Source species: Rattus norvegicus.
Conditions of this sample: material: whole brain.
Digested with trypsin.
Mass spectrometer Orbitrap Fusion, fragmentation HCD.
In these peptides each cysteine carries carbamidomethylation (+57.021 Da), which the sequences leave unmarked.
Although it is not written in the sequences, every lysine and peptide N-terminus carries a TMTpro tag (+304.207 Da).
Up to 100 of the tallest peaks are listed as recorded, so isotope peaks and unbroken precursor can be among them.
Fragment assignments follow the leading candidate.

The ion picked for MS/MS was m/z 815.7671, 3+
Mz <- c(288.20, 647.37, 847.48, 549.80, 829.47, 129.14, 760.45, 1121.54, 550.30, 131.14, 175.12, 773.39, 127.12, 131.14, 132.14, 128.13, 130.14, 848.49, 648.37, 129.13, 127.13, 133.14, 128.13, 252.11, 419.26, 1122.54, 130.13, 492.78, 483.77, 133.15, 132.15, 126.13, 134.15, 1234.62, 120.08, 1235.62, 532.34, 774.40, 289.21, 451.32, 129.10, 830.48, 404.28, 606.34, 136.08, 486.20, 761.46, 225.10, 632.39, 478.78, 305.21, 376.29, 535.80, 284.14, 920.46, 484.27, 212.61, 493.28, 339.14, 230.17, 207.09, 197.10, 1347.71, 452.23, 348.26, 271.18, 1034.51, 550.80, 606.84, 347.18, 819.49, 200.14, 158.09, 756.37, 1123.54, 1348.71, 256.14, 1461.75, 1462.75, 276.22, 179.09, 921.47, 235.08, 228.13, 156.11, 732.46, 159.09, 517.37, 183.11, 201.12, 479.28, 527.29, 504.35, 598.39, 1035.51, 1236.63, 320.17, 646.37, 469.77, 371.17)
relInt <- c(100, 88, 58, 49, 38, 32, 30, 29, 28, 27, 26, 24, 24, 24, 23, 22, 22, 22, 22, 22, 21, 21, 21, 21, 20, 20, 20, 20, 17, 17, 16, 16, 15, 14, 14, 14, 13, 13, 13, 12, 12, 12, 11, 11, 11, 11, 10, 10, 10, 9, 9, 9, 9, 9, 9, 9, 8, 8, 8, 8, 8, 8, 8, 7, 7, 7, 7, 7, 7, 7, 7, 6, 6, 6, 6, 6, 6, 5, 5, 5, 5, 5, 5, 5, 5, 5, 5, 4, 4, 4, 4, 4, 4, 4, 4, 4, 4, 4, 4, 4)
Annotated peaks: 175.12 y1+, 288.20 y2+, 773.39 y6+, 920.46 y7+, 1034.51 y8+, 1121.54 y9+, 1234.62 y10+, 1347.71 y11+, 1461.75 y12+, 419.26 b1+, 532.34 b2+, 647.37 b3+, 760.45 b4+, 847.48 b5+, 492.78 b6++, 549.80 b7++, 606.34 b8++, 158.09 y1-NH3+, 271.18 y2-NH3+, 756.37 y6-NH3+, 452.23 y7-NH3++, 829.47 b5-H2O+, 483.77 b6-H2O++, 504.35 a2+, 732.46 a4+, 819.49 a5+, 183.11 LS-H2O internal, 197.10 SH-CO internal, 200.14 NL-CO internal, 201.12 LS internal, 207.09 SH-H2O internal, 225.10 SH internal, 228.13 NL internal, 252.11 HN internal, 256.14 PW-CO internal, 284.14 PW internal, 339.14 SHN internal, 371.17 PWS internal, 486.20 PWSD internal, 120.08 F immonium, 159.09 W immonium, 305.21 whole tag, 126.13 tag reporter, 127.12 tag reporter, 127.13 tag reporter, 128.13 tag reporter, 128.13 tag reporter, 129.13 tag reporter, 129.14 tag reporter, 130.13 tag reporter, 130.14 tag reporter, 131.14 tag reporter, 131.14 tag reporter, 132.14 tag reporter, 132.15 tag reporter, 133.14 tag reporter, 133.15 tag reporter, 134.15 tag reporter, 289.21 y2+ iso1, 484.27 b6-H2O++ iso1, 493.28 b6++ iso1, 550.30 b7++ iso1, 550.80 b7++ iso2, 606.84 b8++ iso1, 648.37 b3+ iso1, 761.46 b4+ iso1, 774.40 y6+ iso1, 830.48 b5-H2O+ iso1, 848.49 b5+ iso1, 921.47 y7+ iso1, 1035.51 y8+ iso1, 1122.54 y9+ iso1, 1123.54 y9+ iso2, 1235.62 y10+ iso1, 1236.63 y10+ iso2, 1348.71 y11+ iso1, 1462.75 y12+ iso1
Candidates:
  NLDLSHNLISNFPWSDLR (confidence 99%)
Modifications: only the fixed ones; Molecular formula: C104[13C]7H170N28[15N]2O32; Backbone bonds with an ion: 14 of 17; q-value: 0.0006; Protein match: Immunoglobulin superfamily containing leucine-rich repeat protein 2 (Islr2, M0R4G0); Location: 104-121; Species: Rattus norvegicus; Neutral mass: 2444.279 Da; Residues whose order the peaks leave open: P13-D16